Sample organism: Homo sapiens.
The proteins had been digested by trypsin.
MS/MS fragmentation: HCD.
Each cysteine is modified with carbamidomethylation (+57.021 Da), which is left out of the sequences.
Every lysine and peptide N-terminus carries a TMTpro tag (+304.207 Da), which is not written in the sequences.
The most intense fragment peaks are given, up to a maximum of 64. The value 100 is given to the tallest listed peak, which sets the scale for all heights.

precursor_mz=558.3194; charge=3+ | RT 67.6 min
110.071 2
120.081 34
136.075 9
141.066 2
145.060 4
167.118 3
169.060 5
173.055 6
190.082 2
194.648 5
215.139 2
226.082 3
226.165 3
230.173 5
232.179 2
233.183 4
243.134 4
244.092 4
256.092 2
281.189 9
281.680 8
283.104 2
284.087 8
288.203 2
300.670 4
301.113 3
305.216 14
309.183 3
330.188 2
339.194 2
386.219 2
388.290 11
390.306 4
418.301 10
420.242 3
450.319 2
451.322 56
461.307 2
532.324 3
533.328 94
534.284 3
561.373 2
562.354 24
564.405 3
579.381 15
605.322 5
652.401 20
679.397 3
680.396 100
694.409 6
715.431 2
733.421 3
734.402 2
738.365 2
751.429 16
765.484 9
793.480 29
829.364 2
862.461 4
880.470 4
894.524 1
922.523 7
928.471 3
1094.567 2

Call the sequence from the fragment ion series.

For the precursor at m/z 558.3194 in charge state 3+, the neutral mass is 1671.936 Da.

With water plus a proton (19.018) as the starting point, the y ladder from the C-terminus reads:
y1 451.322: +432.304 = K(+304.21)
y2 579.381: +128.059 = Q
y3 694.409: +115.028 = D
y4 751.429: +57.020 = G
y5 880.470: +129.041 = E
From: last y ion; to: whole peptide (MH+); difference: 792.47 = a gap, not read here

The b series is read from the N-terminus and starts from a proton (1.007):
b1 418.301: +417.294 = L/I with the terminal +304.21
b2 533.328: +115.027 = D
b3 680.396: +147.068 = F
b4 793.480: +113.084 = L/I
b5 922.523: +129.043 = E
b7 1094.567: +172.044 = a gap that fits D + G (order open)
From the final b ion to the whole peptide (MH+ minus water): 560.37 = a gap that fits K(+304.21) + Q (order open)

The spectrum matches LDFLEGDQK, whose calculated mass is 1671.933 Da. These steps cannot tell L from I.

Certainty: very high, 99%
Annotation: 451.322: y1 | 226.165: y1++ | 579.381: y2 | 694.409: y3 | 751.429: y4 | 880.470: y5 | 418.301: b1 | 533.328: b2 | 680.396: b3 | 793.480: b4 | 922.523: b5 | 1094.567: b7 | 561.373: y2-H2O | 562.354: y2-NH3 | 281.680: y2-NH3++ | 339.194: y3-NH3++ | 733.421: y4-H2O | 734.402: y4-NH3 | 862.461: y5-H2O | 390.306: a1 | 652.401: a3 | 765.484: a4 | 894.524: a5 | 145.060: GD-CO internal | 173.055: GD internal | 215.139: LE-CO internal | 243.134: LE internal | 244.092: DQ internal | 301.113: GDQ internal | 120.081: immonium F | 305.216: intact tag